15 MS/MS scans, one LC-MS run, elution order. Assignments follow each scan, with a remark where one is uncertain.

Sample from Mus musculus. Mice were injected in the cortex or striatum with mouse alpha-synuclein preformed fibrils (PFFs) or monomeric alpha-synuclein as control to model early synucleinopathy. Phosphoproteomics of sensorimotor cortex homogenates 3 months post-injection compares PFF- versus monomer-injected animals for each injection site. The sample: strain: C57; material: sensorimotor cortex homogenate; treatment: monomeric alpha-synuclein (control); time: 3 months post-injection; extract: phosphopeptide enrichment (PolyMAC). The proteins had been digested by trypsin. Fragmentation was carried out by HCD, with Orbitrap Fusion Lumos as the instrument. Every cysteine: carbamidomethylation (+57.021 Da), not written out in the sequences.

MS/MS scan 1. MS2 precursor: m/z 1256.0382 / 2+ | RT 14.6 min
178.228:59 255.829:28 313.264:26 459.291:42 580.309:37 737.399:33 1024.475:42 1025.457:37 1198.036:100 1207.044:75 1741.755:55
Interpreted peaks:
459.291: y4
737.399: b6
1024.475: b9
Possible peptides: {"WLHSGRGDDASEEGQNGSS(+79.97)PKSK with an M+2 precursor": "25%", "WLHSGRGDDAS(+79.97)EEGQN(+0.98)GSSPKSK with an M+1 precursor": "25%"}

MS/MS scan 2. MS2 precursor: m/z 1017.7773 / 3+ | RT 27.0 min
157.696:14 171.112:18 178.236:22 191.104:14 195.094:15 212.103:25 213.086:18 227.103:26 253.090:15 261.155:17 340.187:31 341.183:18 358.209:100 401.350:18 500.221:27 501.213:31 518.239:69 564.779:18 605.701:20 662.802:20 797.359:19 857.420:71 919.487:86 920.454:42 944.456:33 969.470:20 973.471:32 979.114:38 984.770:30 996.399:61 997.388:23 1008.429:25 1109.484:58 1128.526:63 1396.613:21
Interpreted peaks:
261.155: y2
358.209: y3
518.239: y4
857.420: y7
944.456: y8
1128.526: y10
564.779: y10(2+)
996.399: b10
1109.484: b11
662.802: b13(2+)
341.183: y3-NH3
501.213: y4-NH3
171.112: a2
984.770: p-H3PO4(3+)
212.103: NP internal
213.086: PD internal
227.103: PE internal
340.187: PEI internal
Possible peptides: {"TPDGGHSSQEIKSETSS(+79.97)NPSSPEICPNK with an M+1 precursor": "30%", "TPDGGHSSQEIKSETS(+79.97)SNPSSPEICPNK with an M+1 precursor": "25%", "TPDGGHSSQEIKS(+79.97)ETSSNPSSPEICPNK with an M+1 precursor": "15%", "TPDGGHSSQEIKSET(+79.97)SSNPSSPEICPNK with an M+1 precursor": "15%"}
Positional isomers that this scan does not fully resolve.

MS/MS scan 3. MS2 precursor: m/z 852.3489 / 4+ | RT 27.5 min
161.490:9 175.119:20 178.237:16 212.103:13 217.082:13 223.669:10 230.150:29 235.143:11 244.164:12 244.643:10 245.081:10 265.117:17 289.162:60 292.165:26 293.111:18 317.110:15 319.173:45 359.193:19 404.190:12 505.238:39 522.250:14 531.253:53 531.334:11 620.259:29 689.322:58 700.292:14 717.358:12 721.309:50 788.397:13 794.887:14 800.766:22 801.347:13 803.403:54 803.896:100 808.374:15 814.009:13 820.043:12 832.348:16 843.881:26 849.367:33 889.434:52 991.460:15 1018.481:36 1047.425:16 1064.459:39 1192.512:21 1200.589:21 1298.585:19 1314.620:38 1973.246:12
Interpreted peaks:
175.119: y1
289.162: y3
404.190: y4
505.238: y5
620.259: y6
721.309: y7
849.367: y8
1064.459: y10
1192.512: y11
717.358: y13(2+)
230.150: b2
359.193: b3
522.250: b4
832.348: y8-NH3
1047.425: y10-NH3
Possible peptides: {"TKEYVS(+79.97)NDATQS(+79.97)DDEEKLQSQQTDTDGGR with an M+1 precursor": "40%", "TKEYVS(+79.97)NDAT(+79.97)QSDDEEKLQSQQTDTDGGR with an M+1 precursor": "30%", "TKEYVSNDAT(+79.97)QS(+79.97)DDEEKLQSQQTDTDGGR with an M+1 precursor": "15%"}
Positional isomers that this scan does not fully resolve.

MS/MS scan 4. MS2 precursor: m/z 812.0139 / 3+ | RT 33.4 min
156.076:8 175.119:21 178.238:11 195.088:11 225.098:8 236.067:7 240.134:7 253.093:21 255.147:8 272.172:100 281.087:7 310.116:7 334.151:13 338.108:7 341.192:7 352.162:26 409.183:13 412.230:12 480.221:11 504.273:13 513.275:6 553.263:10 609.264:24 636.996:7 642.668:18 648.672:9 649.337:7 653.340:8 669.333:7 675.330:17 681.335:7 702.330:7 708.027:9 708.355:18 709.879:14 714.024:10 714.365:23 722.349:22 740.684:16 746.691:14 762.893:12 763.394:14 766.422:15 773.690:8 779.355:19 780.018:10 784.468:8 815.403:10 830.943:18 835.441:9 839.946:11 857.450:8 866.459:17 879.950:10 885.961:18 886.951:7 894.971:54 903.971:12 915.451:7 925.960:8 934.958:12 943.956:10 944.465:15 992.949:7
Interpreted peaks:
175.119: y1
272.172: y2
352.162: b3
409.183: b4
480.221: b5
609.264: b6
722.349: b7
255.147: y2-NH3
341.192: y3-H3PO4
412.230: y4-H3PO4
553.263: y10-H3PO4(2+)
992.949: y18-H3PO4(2+)
334.151: b3-H2O
779.355: p-H3PO4(3+)
310.116: DHG internal
Possible peptides: {"VDHGAEIITQS(+79.97)PS(+79.97)RSSVAS(+79.97)PR": "30%", "VDHGAEIITQS(+79.97)PSRS(+79.97)SVAS(+79.97)PR": "30%", "VDHGAEIITQS(+79.97)PSRSS(+79.97)VAS(+79.97)PR": "20%", "VDHGAEIIT(+79.97)QS(+79.97)PSRSSVAS(+79.97)PR": "5%"}
Positional isomers that this scan does not fully resolve.

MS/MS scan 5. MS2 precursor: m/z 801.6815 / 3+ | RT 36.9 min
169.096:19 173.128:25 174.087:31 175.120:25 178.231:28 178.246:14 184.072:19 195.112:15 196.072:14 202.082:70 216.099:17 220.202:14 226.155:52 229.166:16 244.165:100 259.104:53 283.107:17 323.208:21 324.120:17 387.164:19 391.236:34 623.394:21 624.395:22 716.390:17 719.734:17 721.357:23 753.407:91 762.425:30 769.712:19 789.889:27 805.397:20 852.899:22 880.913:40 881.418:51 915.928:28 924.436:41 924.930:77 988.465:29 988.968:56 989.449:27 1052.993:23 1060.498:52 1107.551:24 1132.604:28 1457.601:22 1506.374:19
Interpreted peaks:
244.165: y2
391.236: y3
721.357: y6
1132.604: y10
202.082: b2
259.104: b3
387.164: b5
226.155: y2-H2O
852.899: y17-NH3(2+)
880.913: y18-H2O(2+)
881.418: y18-NH3(2+)
924.436: y19-H3PO4(2+)
988.465: y21-H3PO4(2+)
184.072: b2-H2O
174.087: a2
216.099: SGA internal
924.930: y19-H3PO4(2+) isotope
988.968: y21-H3PO4(2+) isotope
Possible peptides: {"NSGAGAS(+79.97)GGSGSGEN(+0.98)GRVVSQDFPK": "90%"}

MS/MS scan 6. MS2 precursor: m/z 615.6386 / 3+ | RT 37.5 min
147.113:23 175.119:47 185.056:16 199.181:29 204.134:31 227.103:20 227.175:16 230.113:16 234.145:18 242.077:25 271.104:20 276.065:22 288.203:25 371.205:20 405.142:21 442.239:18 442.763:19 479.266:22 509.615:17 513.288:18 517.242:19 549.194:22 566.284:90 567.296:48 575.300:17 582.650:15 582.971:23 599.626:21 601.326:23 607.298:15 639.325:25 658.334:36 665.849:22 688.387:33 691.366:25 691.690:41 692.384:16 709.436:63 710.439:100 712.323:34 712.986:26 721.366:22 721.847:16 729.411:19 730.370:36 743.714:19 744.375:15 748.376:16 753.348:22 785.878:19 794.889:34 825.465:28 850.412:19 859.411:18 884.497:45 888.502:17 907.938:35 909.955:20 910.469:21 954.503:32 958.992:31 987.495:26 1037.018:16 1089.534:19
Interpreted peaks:
147.113: y1
204.134: y2
575.300: y5
688.387: y6
884.497: y8
442.763: y8(2+)
665.849: y11(2+)
721.366: y12-NH3(2+)
729.411: y13-H3PO4(2+)
185.056: b2-NH3
271.104: b3-H2O
582.650: p-H3PO4(3+)
Possible peptides: {"SNSPQKHT(+79.97)PVLELEGK with an M+1 precursor": "30%", "SNS(+79.97)PQKHTPVLELEGK with an M+1 precursor": "20%", "S(+79.97)NSPQKHTPVLELEGK with an M+1 precursor": "10%"}
Positional isomers that this scan does not fully resolve.

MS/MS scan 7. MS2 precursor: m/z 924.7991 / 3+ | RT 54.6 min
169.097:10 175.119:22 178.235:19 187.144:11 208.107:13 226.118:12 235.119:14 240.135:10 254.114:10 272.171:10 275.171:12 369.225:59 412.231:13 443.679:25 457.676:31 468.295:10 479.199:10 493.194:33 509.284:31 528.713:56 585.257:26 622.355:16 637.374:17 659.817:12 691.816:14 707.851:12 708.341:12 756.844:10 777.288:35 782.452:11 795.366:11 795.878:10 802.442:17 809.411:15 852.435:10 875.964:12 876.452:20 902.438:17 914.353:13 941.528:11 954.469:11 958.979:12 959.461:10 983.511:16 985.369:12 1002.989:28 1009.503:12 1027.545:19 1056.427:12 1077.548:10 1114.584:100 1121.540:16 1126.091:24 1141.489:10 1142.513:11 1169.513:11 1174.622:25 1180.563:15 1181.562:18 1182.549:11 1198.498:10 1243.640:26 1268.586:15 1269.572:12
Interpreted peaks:
175.119: y1
272.171: y2
369.225: y3
468.295: y4
782.452: y7
1027.545: y10
1114.584: y11
240.135: b3-H2O
Possible peptides: {"AVSS(+79.97)PPTSPRPGSAATISSSASNIVPPR with an M+1 precursor": "30%", "AVSSPPTS(+79.97)PRPGSAATISSSASNIVPPR with an M+1 precursor": "20%", "AVS(+79.97)SPPTSPRPGSAATISSSASNIVPPR with an M+1 precursor": "10%", "AVSSPPTSPRPGS(+79.97)AATISSSASNIVPPR with an M+1 precursor": "10%"}
Positional isomers that this scan does not fully resolve.

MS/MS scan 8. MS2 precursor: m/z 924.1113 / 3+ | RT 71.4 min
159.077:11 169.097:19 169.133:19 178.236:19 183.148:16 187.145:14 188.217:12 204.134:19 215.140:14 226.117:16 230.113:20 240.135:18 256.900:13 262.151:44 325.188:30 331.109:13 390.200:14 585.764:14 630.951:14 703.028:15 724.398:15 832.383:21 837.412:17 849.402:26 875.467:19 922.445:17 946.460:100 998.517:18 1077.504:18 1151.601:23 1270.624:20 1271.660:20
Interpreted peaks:
262.151: y2
849.402: y9
946.460: y10
1270.624: y13
159.077: b2
832.383: y9-NH3
325.188: PVQ internal
Possible peptides: {"ASS(+79.97)LNFLNKSVEEPVQPGGTGLSDSR with an M+1 precursor": "30%", "ASSLNFLNKS(+79.97)VEEPVQPGGTGLSDSR with an M+1 precursor": "25%"}
Positional isomers that this scan does not fully resolve.

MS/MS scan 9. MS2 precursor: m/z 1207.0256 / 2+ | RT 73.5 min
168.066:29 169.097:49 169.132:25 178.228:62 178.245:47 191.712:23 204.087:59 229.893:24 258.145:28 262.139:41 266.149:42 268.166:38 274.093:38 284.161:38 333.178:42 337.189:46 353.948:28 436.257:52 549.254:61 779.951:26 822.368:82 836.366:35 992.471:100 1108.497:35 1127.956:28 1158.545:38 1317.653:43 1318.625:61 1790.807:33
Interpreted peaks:
262.139: y2
333.178: y3
549.254: y5
822.368: y7
992.471: y9
1317.653: y12
169.097: b2
268.166: b3
337.189: b4-H2O
436.257: b5-H2O
258.145: SVA internal
266.149: PVS-H2O internal
284.161: PVS internal
Possible peptides: {"APVSVACGGES(+79.97)PLDGICLSEADK with an M+1 precursor": "50%", "APVS(+79.97)VACGGESPLDGICLSEADK with an M+1 precursor": "40%"}
Positional isomers that this scan does not fully resolve.

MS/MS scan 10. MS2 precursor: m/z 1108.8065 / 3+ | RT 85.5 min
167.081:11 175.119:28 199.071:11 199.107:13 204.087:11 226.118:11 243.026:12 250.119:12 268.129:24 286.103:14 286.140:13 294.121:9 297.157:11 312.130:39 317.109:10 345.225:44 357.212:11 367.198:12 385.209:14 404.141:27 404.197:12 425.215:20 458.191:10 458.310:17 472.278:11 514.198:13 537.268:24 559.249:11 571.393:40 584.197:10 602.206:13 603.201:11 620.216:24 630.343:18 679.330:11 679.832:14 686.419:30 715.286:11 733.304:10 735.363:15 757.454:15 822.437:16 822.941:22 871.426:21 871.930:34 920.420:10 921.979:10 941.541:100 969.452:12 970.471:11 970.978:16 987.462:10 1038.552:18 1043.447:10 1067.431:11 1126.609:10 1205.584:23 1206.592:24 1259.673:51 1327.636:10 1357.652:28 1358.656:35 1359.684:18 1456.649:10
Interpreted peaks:
175.119: y1
345.225: y3
458.310: y4
571.393: y5
686.419: y6
757.454: y7
941.541: y9
1205.584: y11
620.216: b6
733.304: b7
920.420: y17-H3PO4(2+)
199.071: b2-H2O
286.103: b3-H2O
602.206: b6-H2O
715.286: b7-H2O
268.129: GVE-H2O internal
286.140: GVE internal
317.109: SND internal
385.209: PSTV internal
404.141: SSND internal
1206.592: y11 isotope
Possible peptides: {"DTSSNDINGGVEPTPSTVS(+79.97)T(+79.97)PS(+79.97)PSADLLGLR": "35%", "DTSSNDINGGVEPTPST(+79.97)VST(+79.97)PS(+79.97)PSADLLGLR": "15%", "DTSSNDINGGVEPTPS(+79.97)TVST(+79.97)PS(+79.97)PSADLLGLR": "10%", "DTSSNDINGGVEPTPS(+79.97)TVS(+79.97)TPS(+79.97)PSADLLGLR": "5%"}
Positional isomers that this scan does not fully resolve.

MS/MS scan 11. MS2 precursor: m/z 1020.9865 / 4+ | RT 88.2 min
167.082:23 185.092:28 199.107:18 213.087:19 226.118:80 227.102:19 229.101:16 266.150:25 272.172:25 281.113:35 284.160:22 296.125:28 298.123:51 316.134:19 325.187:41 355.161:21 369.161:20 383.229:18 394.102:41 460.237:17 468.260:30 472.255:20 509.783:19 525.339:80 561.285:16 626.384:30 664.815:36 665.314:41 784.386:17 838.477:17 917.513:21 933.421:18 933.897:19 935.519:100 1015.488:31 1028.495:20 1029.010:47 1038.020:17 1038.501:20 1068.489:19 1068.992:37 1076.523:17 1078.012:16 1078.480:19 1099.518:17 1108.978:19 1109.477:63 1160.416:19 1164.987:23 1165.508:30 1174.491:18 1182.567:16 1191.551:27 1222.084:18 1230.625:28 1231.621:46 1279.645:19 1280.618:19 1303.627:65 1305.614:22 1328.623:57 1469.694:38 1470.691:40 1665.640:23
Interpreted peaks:
525.339: y5
626.384: y6
838.477: y8
935.519: y9
468.260: y9(2+)
1328.623: y12
664.815: y12(2+)
1303.627: b12
1191.551: b22(2+)
917.513: y9-H2O
1099.518: y10-NH3
509.783: y10-H3PO4(2+)
1230.625: y12-H3PO4
1469.694: b14-H3PO4
1028.495: b20-H3PO4(2+)
1068.489: b20-H2O(2+)
1068.992: b20-NH3(2+)
266.150: PPA internal
298.123: PMS-H2O internal
316.134: PMS internal
355.161: PQE internal
394.102: PDT(+79.97) internal
665.314: y12(2+) isotope
1231.621: y12-H3PO4 isotope
1470.691: b14-H3PO4 isotope
Possible peptides: {"IPQEPRPSPEGDPS(+79.97)PPPPPTPMSALVPDT(+79.97)PPDTPPALK with an M+1 precursor": "50%", "IPQEPRPSPEGDPSPPPPPT(+79.97)PMSALVPDT(+79.97)PPDTPPALK with an M+1 precursor": "30%", "IPQEPRPSPEGDPSPPPPPTPMS(+79.97)ALVPDT(+79.97)PPDTPPALK with an M+1 precursor": "5%"}
Positional isomers that this scan does not fully resolve.

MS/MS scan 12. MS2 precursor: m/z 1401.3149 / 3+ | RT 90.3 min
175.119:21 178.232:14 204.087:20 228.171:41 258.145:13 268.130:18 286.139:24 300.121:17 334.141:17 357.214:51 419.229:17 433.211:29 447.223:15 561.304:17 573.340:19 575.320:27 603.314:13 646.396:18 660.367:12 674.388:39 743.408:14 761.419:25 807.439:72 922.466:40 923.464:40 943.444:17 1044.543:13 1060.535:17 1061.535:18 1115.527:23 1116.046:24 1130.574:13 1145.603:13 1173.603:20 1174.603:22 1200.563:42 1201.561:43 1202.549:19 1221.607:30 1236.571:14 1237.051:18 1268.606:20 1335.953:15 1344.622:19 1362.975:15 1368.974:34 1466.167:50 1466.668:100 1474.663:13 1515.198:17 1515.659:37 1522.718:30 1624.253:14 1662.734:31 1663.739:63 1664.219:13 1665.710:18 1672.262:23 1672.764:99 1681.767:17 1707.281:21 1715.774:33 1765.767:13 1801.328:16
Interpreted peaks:
175.119: y1
573.340: y5
660.367: y6
807.439: y7
922.466: y8
1200.563: y10
1662.734: y14
228.171: b2
357.214: b3
561.304: b5
674.388: b6
761.419: b7
1060.535: b10
743.408: b7-H2O
646.396: a6
258.145: GIS internal
300.121: PSD internal
334.141: EFG internal
447.223: EFGI internal
923.464: y8 isotope
1061.535: b10 isotope
1201.561: y10 isotope
1663.739: y14 isotope
Possible peptides: {"VKEFGISPSDIPFSQGGGSRPDLS(+79.97)PSYDYDDFSPSITR with an M+1 precursor": "55%", "VKEFGISPSDIPFS(+79.97)QGGGSRPDLSPSYDYDDFSPSITR with an M+1 precursor": "15%", "VKEFGISPSDIPFSQGGGS(+79.97)RPDLSPSYDYDDFSPSITR with an M+1 precursor": "10%"}
Positional isomers that this scan does not fully resolve.

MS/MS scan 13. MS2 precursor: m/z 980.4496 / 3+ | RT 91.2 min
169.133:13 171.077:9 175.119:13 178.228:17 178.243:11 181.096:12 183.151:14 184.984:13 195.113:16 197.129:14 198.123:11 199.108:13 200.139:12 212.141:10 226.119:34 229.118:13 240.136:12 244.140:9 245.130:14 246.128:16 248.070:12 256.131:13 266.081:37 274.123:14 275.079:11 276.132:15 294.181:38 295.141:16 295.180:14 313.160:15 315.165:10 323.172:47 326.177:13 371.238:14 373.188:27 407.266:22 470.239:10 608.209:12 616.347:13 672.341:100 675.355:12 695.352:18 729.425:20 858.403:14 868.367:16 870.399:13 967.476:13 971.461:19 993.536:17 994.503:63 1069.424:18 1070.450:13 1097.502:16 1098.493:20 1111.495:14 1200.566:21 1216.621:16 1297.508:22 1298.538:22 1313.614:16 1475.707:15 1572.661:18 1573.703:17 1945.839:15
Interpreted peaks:
266.081: y2
672.341: y6
994.503: y9
244.140: b2
868.367: b8
1069.424: b10
1572.661: b14
1945.839: b17
248.070: y2-H2O
313.160: b3-H3PO4
608.209: b6-H2O
971.461: b10-H3PO4
294.181: PPV internal
323.172: PPQ internal
373.188: FQP internal
407.266: PPVL internal
616.347: PPQPPV internal
Possible peptides: {"RSS(+79.97)AGSLESNVEFQPFQ(+0.98)PPQPPVLCS": "55%", "RSS(+79.97)AGSLESNVEFQ(+0.98)PFQPPQPPVLCS": "10%", "RSS(+79.97)AGSLESNVEFQPFQPPQPPVLCS with an M+1 precursor": "10%", "RSS(+79.97)AGSLESN(+0.98)VEFQPFQPPQPPVLCS": "10%"}
The 1 Da shift has two readings: isotope or deamidation.

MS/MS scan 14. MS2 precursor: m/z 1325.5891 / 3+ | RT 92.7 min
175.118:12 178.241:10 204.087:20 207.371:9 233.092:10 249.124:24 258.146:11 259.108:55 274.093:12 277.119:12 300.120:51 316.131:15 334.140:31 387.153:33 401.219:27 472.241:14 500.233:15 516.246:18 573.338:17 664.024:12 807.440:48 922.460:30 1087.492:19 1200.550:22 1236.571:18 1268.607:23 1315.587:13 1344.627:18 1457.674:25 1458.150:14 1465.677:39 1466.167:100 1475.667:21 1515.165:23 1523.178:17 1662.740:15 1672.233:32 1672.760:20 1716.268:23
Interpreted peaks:
175.118: y1
573.338: y5
807.440: y7
922.460: y8
1200.550: y10
1315.587: y11
1662.740: y14
1672.233: y30(2+)
277.119: b2
334.140: b3
1465.677: y27-H3PO4(2+)
259.108: b2-H2O
316.131: b3-H2O
516.246: b5-H2O
249.124: a2
258.146: GIS internal
300.120: PSD internal
387.153: SPSD internal
1466.167: y27-H3PO4(2+) isotope
Possible peptides: {"EFGISPSDIPFSQGGGSRPDLS(+79.97)PSYDYDDFSPSITR with an M+1 precursor": "60%", "EFGISPSDIPFSQGGGS(+79.97)RPDLSPSYDYDDFSPSITR with an M+1 precursor": "15%", "EFGISPSDIPFS(+79.97)QGGGSRPDLSPSYDYDDFSPSITR with an M+1 precursor": "10%"}
Positional isomers that this scan does not fully resolve.

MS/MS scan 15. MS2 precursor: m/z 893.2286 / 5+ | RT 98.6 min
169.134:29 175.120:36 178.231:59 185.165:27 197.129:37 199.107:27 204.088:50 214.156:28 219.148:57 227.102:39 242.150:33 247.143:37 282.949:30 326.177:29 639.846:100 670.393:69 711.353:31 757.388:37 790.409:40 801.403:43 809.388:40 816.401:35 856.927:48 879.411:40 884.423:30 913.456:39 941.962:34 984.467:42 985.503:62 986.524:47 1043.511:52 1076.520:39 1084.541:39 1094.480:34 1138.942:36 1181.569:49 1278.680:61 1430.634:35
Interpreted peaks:
175.120: y1
670.393: y6
985.503: y9
1278.680: y12
639.846: y12(2+)
242.150: b2
913.456: b8
809.388: b14(2+)
326.177: b3-NH3
856.927: b15-H2O(2+)
941.962: b17-H2O(2+)
214.156: a2
Possible peptides: {"QLTACPELPHNVQEILGLAQPEEPSS(+79.97)PS(+79.97)PPVSPMPLSPTR with an M+1 precursor": "25%", "QLTACPELPHNVQEILGLAQPEEPS(+79.97)S(+79.97)PSPPVSPMPLSPTR with an M+1 precursor": "10%", "QLTACPELPHNVQEILGLAQPEEPS(+79.97)SPS(+79.97)PPVSPMPLSPTR with an M+1 precursor": "10%", "QLT(+79.97)ACPELPHNVQEILGLAQPEEPSS(+79.97)PSPPVSPMPLSPTR with an M+1 precursor": "5%"}
Positional isomers that this scan does not fully resolve.